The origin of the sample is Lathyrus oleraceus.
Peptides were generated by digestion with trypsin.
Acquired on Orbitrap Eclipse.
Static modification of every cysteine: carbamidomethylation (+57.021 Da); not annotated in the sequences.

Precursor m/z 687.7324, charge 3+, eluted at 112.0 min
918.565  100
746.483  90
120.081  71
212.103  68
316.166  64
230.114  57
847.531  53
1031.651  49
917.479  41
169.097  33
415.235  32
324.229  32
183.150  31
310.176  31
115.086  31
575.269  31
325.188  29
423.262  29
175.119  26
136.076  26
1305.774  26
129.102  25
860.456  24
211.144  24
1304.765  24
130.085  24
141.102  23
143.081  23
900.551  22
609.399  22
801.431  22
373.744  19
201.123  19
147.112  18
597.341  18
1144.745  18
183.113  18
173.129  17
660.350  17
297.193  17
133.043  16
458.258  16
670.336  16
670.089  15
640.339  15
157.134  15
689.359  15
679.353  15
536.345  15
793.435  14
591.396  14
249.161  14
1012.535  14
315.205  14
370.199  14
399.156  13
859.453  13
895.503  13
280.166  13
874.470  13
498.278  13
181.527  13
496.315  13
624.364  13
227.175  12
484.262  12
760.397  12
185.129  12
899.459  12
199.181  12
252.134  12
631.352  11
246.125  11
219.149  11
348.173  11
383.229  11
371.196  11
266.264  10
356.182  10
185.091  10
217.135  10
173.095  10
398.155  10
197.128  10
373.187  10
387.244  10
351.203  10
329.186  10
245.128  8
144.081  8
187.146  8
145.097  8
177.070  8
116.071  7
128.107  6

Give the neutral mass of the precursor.
2060.175 Da = 3 × (m/z − 1.00728).

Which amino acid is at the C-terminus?
Lysine, i.e. K.

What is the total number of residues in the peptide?
It has 19 residues.

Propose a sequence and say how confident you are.
AASLPAFVCLLATPLILYK 0.99

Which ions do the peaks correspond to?
115.09: a(2)
120.08: immonium F
129.10: y(1)-H2O
130.09: y(1)-NH3
133.04: immonium C(cam)
136.08: immonium Y
141.10: PA-CO internal
143.08: b(2)
147.11: y(1)
157.13: LA-CO internal
169.10: PA internal
173.13: SL-CO internal
183.11: SL-H2O internal
183.15: LP-CO internal
185.13: LA internal
199.18: LL-CO internal
201.12: SL internal
211.14: LP internal
212.10: b(3)-H2O
227.18: LL internal
230.11: b(3)
310.18: y(2)
316.17: PAF internal
324.23: PLI internal
325.19: b(4)-H2O
373.19: VCL internal
373.74: y(6) 2+
383.23: LATP internal
415.24: PAFV internal
423.26: y(3)
536.35: y(4)
640.34: b(7)-H2O
746.48: y(6)
847.53: y(7)
900.55: y(8)-H2O
918.57: y(8)
1012.54: b(10)-H2O
1031.65: y(9)
1144.75: y(10)
1304.77: y(11)
1305.77: y(11) M+1